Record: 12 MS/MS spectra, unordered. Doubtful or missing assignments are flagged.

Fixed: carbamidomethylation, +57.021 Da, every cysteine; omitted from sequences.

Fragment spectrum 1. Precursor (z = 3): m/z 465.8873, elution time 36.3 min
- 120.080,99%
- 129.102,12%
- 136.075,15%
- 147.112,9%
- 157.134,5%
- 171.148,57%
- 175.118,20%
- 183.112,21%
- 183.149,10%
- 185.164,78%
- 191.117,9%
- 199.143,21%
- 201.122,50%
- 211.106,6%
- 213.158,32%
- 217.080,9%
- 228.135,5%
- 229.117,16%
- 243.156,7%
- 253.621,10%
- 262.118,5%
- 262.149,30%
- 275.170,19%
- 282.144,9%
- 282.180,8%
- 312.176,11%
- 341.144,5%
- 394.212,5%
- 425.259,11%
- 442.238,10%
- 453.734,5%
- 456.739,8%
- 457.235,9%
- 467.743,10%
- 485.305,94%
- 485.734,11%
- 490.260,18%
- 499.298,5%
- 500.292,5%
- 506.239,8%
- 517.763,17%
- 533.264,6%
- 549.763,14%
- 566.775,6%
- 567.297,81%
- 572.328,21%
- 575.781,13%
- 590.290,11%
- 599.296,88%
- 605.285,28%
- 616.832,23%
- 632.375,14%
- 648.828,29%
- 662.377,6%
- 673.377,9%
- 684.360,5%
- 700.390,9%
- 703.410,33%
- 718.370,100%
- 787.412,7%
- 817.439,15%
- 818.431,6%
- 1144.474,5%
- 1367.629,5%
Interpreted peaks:
ion	m/z
y1	175.118
y4	572.328
y5	673.377
y6	787.412
y6++	394.212
y7++	467.743
y9++	575.781
y9-H2O++	566.775
imm. F	120.080
Matches:
1. GGMSEFNTHFIR [0.90]
Protein's organism: Caenorhabditis elegans

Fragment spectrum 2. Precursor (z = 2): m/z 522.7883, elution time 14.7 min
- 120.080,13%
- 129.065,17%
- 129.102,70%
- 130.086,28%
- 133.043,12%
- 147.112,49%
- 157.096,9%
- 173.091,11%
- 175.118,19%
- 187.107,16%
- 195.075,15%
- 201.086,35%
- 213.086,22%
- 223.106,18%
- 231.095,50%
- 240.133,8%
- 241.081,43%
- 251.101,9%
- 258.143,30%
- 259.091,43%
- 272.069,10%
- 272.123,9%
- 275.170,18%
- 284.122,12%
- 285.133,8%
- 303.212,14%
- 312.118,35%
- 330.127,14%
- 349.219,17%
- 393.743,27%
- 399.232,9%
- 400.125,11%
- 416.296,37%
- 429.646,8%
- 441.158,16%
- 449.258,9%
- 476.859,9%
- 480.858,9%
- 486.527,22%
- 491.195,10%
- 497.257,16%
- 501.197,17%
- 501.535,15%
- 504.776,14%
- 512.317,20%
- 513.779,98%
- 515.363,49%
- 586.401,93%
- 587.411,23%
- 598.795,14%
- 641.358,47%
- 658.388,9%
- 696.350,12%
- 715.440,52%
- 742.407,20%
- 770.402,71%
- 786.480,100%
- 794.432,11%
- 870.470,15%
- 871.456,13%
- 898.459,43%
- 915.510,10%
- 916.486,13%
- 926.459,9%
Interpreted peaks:
ion	m/z
y1	147.112
y2	303.212
y3	416.296
y4	515.363
y5	586.401
y6	715.440
y7	786.480
y7++	393.743
b2	259.091
b3	330.127
b8	898.459
y1-H2O	129.102
y1-NH3	130.086
y6-H2O++	349.219
y8-H2O++	449.258
b2-H2O	241.081
b3-H2O	312.118
b4-H2O	441.158
a2	231.095
p-H2O++	513.779
internal EA-CO	173.091
internal EA	201.086
internal AEA	272.123
Matches:
1. EEAEAVLRK [0.99]
Protein's organism: Caenorhabditis elegans

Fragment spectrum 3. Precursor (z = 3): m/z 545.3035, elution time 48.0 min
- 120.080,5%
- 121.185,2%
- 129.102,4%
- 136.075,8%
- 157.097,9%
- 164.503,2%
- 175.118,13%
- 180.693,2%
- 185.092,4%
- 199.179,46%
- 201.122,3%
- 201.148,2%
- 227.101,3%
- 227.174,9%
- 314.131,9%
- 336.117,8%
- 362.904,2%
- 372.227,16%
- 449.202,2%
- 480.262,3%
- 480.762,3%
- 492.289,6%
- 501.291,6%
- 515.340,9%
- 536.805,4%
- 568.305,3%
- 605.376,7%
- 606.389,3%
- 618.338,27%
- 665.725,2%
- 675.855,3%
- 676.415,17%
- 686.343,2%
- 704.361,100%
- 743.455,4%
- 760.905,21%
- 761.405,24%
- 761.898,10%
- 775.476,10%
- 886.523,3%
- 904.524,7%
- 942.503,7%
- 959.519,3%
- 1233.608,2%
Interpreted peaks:
ion	m/z
y1	175.118
y4	515.340
y6	743.455
y6++	372.227
y8	959.519
y8++	480.262
y9++	536.805
y10++	618.338
y11++	675.855
y12++	704.361
y13++	760.905
b2	227.174
y8-NH3	942.503
a2	199.179
internal GDY	336.117
internal IGDY	449.202
imm. Y	136.075
y8++ M+1	480.762
y13++ M+1	761.405
Matches:
1. IIGDYITDIDALRR [0.99]
Protein's organism: Caenorhabditis elegans

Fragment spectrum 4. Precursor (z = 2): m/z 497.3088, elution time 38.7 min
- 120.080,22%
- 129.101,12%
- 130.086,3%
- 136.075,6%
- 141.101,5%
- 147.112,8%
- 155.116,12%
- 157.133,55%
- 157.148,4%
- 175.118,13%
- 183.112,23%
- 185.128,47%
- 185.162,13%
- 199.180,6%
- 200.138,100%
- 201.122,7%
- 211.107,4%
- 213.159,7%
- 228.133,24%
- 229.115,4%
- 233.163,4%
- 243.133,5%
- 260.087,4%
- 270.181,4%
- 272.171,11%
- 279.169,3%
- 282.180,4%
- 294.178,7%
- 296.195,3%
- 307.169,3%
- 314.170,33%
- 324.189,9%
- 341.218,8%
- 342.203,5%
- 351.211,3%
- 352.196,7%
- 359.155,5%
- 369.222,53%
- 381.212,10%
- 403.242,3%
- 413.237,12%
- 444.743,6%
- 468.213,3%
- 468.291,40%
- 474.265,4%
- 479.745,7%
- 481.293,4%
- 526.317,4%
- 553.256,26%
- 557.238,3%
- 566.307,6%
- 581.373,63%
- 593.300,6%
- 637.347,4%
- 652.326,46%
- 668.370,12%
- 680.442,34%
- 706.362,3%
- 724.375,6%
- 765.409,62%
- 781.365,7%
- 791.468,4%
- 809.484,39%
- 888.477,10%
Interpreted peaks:
ion	m/z
y1	175.118
y2	272.171
y3	369.222
y4	468.291
y5	581.373
y6	680.442
y7	809.484
b2	185.128
b3	314.170
b4	413.237
b5	526.317
y3-H2O	351.211
y3-NH3	352.196
y7-H2O	791.468
a2	157.133
internal VI-CO	185.162
internal EV-CO	201.122
internal EV-H2O	211.107
internal VI	213.159
internal EV	229.115
internal LE	243.133
internal VPP	294.178
internal LEV-H2O	324.189
internal LEV	342.203
Matches:
1. ALEVIVPPR [0.99]
Protein's organism: Caenorhabditis elegans

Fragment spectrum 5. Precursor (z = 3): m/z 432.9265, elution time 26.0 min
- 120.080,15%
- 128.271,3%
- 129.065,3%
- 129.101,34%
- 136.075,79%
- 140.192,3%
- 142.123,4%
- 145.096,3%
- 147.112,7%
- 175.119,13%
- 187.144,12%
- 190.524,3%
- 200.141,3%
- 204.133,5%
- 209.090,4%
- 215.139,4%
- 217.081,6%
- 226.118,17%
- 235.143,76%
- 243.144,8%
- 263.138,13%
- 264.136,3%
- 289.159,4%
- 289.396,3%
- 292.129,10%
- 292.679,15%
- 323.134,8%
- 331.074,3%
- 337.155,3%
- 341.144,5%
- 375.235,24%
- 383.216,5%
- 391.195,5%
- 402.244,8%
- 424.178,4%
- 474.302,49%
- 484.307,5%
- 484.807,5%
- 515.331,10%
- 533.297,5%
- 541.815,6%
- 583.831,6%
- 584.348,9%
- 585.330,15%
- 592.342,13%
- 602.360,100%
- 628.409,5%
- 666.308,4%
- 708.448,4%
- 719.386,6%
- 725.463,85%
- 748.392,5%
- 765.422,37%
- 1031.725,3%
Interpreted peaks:
ion	m/z
y1	175.119
y2	289.159
y3	402.244
y4	515.331
y5	628.409
y6	725.463
y8++	484.307
y9++	541.815
y10++	592.342
b2	215.139
y6-NH3	708.448
y9-NH3++	533.297
y10-NH3++	583.831
b7-NH3	765.422
b7-NH3++	383.216
a2	187.144
y8++ M+1	484.807
Matches:
1. ITDNKPILLNR [0.99]
Protein's organism: Caenorhabditis elegans

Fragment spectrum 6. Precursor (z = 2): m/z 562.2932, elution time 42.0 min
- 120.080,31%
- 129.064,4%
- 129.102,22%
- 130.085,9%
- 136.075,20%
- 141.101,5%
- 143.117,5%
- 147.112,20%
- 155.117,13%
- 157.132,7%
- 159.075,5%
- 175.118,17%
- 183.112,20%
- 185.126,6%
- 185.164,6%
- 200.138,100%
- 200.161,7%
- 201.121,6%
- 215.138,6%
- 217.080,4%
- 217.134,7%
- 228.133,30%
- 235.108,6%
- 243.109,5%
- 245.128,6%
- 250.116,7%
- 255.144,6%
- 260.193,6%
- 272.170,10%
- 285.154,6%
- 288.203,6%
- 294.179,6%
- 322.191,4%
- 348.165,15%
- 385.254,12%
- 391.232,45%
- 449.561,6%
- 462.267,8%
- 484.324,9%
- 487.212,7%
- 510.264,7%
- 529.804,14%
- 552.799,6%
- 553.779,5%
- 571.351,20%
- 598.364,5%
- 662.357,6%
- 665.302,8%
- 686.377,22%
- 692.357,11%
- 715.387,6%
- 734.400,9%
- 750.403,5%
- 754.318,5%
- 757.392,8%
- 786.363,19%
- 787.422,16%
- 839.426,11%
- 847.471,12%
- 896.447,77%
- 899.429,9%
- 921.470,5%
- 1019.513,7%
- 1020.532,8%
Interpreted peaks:
ion	m/z
y1	147.112
y2	294.179
y3	391.232
y4	462.267
y6	692.357
y7	839.426
y8	896.447
b2	228.133
b3	285.154
y1-H2O	129.102
y1-NH3	130.085
a2	200.138
p-NH3++	553.779
internal PF-CO	217.134
internal PF	245.128
imm. F	120.080
Matches:
1. NLGFETAPFK [0.99]
Protein's organism: Caenorhabditis elegans

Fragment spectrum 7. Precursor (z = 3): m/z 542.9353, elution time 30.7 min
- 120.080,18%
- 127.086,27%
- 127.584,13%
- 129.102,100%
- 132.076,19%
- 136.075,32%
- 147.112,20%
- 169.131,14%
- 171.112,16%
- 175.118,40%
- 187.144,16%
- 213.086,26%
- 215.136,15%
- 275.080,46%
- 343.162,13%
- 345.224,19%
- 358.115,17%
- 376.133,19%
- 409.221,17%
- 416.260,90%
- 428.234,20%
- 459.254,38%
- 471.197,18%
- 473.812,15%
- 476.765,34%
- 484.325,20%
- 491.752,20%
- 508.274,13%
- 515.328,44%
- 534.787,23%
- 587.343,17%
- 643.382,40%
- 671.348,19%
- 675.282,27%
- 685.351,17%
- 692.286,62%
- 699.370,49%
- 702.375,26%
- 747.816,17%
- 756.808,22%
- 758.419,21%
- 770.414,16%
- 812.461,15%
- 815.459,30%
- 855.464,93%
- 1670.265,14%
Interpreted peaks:
ion	m/z
y1	175.118
y3	345.224
y4	416.260
y5	515.328
y6	643.382
y7	758.419
y8	855.464
y8++	428.234
y9++	476.765
b2	275.080
b3	376.133
b6	675.282
b3-H2O	358.115
b4-H2O	471.197
internal VA	171.112
internal TI-CO	187.144
internal PD	213.086
internal TI	215.136
internal DQV	343.162
Matches:
1. NCTIEGPPDQVAVAR [0.99]
Protein's organism: Caenorhabditis elegans

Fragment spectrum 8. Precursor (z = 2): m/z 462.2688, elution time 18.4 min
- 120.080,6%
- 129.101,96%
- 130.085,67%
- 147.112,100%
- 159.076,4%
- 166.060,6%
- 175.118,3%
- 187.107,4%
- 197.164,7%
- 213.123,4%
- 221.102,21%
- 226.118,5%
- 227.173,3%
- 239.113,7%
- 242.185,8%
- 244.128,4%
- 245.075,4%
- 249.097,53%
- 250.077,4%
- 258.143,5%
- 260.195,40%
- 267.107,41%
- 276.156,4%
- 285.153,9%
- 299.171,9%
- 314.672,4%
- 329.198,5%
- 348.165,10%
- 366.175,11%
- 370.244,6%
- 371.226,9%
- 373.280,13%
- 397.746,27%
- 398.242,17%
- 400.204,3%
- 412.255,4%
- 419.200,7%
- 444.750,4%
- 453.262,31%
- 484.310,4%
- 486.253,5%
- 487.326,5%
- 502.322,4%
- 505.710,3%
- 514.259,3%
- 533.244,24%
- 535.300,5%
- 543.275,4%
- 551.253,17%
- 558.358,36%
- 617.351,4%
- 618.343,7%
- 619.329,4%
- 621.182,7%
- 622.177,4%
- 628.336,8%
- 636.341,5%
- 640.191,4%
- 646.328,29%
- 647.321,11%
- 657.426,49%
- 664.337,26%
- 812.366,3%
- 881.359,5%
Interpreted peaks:
ion	m/z
y1	147.112
y2	260.195
y3	373.280
y4	487.326
y5	558.358
y6	657.426
y7++	397.746
b2	267.107
b3	366.175
b5	551.253
b6	664.337
y1-H2O	129.101
y1-NH3	130.085
y2-H2O	242.185
b2-H2O	249.097
b3-H2O	348.165
b4-H2O	419.200
b5-H2O	533.244
b6-H2O	646.328
a2	239.113
a6	636.341
p-H2O++	453.262
internal LI	227.173
internal VAN	285.153
internal ANL	299.171
internal ANLI	412.255
Matches:
1. EHVANLIK [0.99]
Protein's organism: Caenorhabditis elegans

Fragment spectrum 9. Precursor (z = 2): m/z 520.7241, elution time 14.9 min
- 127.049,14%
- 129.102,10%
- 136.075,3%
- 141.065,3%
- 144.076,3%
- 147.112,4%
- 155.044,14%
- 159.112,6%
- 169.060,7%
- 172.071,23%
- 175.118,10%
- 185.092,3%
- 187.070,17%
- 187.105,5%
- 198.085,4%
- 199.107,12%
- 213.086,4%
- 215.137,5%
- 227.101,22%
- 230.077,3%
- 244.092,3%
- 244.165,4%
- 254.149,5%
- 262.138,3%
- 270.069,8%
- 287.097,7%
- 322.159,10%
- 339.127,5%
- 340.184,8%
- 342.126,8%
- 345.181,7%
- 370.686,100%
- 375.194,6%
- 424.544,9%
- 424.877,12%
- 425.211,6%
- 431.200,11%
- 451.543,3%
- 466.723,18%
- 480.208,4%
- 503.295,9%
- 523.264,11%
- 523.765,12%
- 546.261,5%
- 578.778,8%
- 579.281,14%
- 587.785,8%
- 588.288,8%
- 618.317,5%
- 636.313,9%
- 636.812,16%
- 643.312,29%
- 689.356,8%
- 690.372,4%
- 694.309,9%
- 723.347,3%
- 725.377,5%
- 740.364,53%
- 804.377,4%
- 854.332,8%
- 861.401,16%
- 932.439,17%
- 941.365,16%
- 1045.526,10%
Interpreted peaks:
ion	m/z
y1	147.112
y2	262.138
y4	480.208
y5	579.281
y6	694.309
y7	854.332
y8	941.365
b2	187.105
y1-H2O	129.102
a2	159.112
Matches:
1. VSCDVSMDK [0.90]
Protein's organism: Caenorhabditis elegans

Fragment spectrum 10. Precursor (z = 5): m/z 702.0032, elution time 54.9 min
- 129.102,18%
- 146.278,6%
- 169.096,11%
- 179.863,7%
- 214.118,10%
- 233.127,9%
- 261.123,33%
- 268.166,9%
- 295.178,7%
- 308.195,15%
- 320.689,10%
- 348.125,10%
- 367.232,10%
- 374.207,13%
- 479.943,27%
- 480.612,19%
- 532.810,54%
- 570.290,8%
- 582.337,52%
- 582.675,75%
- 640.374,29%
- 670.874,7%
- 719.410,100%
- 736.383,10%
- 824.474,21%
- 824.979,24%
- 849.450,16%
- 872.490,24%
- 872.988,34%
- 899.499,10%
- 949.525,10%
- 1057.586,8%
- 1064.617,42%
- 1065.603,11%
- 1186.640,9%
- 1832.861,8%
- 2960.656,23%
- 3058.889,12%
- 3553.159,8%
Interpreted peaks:
ion	m/z
y6	640.374
y6++	320.689
y11	1064.617
y11++	532.810
y13++	670.874
y14++	719.410
y14+++	479.943
y16++	824.474
y17+++	582.337
b2	214.118
b6	570.290
b18-H2O++	872.490
b18-NH3++	872.988
internal PA	169.096
internal PY-CO	233.127
internal PY	261.123
internal PAV	268.166
internal PPI	308.195
internal PAVV	367.232
internal IPY	374.207
y17+++ M+1	582.675
y16++ M+1	824.979
Matches:
1. VNGPTTPLATDLKPAVVSPPIPYIPAGAKPPTGLR [0.60]

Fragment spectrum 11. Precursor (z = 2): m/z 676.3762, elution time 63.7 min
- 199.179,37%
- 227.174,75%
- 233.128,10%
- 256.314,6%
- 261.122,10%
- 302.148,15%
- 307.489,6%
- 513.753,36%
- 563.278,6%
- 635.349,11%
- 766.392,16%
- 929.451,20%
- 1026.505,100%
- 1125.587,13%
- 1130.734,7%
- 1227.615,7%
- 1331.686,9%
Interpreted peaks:
ion	m/z
y5	635.349
y6	766.392
y7	929.451
y8	1026.505
y8++	513.753
y9	1125.587
b2	227.174
a2	199.179
internal PY-CO	233.128
internal PY	261.122
Matches:
1. LLVPYMFEALR [0.99]
Protein's organism: Caenorhabditis elegans

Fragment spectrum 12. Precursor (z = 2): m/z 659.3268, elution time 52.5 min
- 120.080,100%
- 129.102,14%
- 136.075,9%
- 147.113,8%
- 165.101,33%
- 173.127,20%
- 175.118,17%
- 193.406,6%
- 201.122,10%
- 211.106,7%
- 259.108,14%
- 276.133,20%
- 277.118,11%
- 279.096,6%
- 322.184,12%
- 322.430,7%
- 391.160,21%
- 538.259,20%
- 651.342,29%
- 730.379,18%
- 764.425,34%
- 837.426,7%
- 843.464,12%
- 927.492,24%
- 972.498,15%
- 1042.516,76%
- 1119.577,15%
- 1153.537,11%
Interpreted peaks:
ion	m/z
y1	175.118
y2	322.184
y4	538.259
y5	651.342
y6	764.425
y7	927.492
y8	1042.516
b2	276.133
b3	391.160
y9-NH3	1153.537
b2-NH3	259.108
internal LS-CO	173.127
internal LS	201.122
internal EF	277.118
internal DY	279.096
imm. F	120.080
imm. Y	136.075
Matches:
1. FQDYLLSEFR [0.99]
Protein's organism: Caenorhabditis elegans

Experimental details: Organism(s): Caenorhabditis elegans. Sample details: material: embryos; treatment: heat stress (26 °C); extract: GFP-Trap immunoprecipitation. Peptides were generated by digestion with trypsin. Spectra were acquired by HCD fragmentation; the instrument was Orbitrap Exploris 480.